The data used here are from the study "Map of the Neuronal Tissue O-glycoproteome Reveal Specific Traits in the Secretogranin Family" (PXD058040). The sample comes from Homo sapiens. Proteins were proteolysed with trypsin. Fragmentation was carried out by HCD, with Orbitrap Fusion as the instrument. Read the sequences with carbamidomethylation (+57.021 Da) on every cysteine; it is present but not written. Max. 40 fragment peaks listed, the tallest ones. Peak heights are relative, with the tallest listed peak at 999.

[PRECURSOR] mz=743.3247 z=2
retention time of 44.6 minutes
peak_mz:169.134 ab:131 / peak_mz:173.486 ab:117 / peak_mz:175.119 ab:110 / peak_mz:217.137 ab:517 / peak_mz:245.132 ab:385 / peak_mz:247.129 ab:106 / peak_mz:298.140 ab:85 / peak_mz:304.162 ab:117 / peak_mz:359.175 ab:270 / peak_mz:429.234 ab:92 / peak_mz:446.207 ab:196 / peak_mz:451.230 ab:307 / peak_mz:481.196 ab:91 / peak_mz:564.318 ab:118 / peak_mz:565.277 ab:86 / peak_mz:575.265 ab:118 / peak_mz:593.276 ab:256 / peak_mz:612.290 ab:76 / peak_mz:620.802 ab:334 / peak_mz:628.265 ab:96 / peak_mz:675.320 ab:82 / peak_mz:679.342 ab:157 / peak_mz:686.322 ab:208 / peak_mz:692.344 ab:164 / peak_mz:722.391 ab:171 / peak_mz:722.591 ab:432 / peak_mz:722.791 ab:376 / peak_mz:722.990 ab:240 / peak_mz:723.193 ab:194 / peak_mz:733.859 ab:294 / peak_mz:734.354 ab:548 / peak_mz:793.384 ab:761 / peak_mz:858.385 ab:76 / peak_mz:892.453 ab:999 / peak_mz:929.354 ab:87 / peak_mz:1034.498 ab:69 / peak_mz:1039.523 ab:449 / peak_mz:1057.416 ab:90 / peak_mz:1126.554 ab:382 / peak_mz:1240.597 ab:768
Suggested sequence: DSLLQDGEFSM(+15.99)DL
Certainty: very likely, 85%
PTMs: oxidation on M11 | Chemical formula: C62H96N14O26S | Calculated monoisotopic mass: 1484.6341 Da | Error: +0.5 ppm | Share of listed intensity explained: 7% | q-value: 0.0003 | From protein: Profilin-1 (PFN1, P07737) | Residues: 76-88
Annotated peaks:
peak_mz:169.134 ab:131 ann:n/a / peak_mz:173.486 ab:117 ann:n/a / peak_mz:175.119 ab:110 ann:n/a / peak_mz:217.137 ab:517 ann:n/a / peak_mz:245.132 ab:385 ann:n/a / peak_mz:247.129 ab:106 ann:y2 / peak_mz:298.140 ab:85 ann:b3-18 / peak_mz:304.162 ab:117 ann:n/a / peak_mz:359.175 ab:270 ann:n/a / peak_mz:429.234 ab:92 ann:b4 / peak_mz:446.207 ab:196 ann:n/a / peak_mz:451.230 ab:307 ann:n/a / peak_mz:481.196 ab:91 ann:y4 / peak_mz:564.318 ab:118 ann:n/a / peak_mz:565.277 ab:86 ann:n/a / peak_mz:575.265 ab:118 ann:n/a / peak_mz:593.276 ab:256 ann:n/a / peak_mz:612.290 ab:76 ann:n/a / peak_mz:620.802 ab:334 ann:n/a / peak_mz:628.265 ab:96 ann:y5 / peak_mz:675.320 ab:82 ann:n/a / peak_mz:679.342 ab:157 ann:n/a / peak_mz:686.322 ab:208 ann:n/a / peak_mz:692.344 ab:164 ann:n/a / peak_mz:722.391 ab:171 ann:n/a / peak_mz:722.591 ab:432 ann:n/a / peak_mz:722.791 ab:376 ann:n/a / peak_mz:722.990 ab:240 ann:n/a / peak_mz:723.193 ab:194 ann:n/a / peak_mz:733.859 ab:294 ann:n/a / peak_mz:734.354 ab:548 ann:n/a / peak_mz:793.384 ab:761 ann:n/a / peak_mz:858.385 ab:76 ann:b8 / peak_mz:892.453 ab:999 ann:n/a / peak_mz:929.354 ab:87 ann:y8 / peak_mz:1034.498 ab:69 ann:n/a / peak_mz:1039.523 ab:449 ann:n/a / peak_mz:1057.416 ab:90 ann:y9 / peak_mz:1126.554 ab:382 ann:n/a / peak_mz:1240.597 ab:768 ann:n/a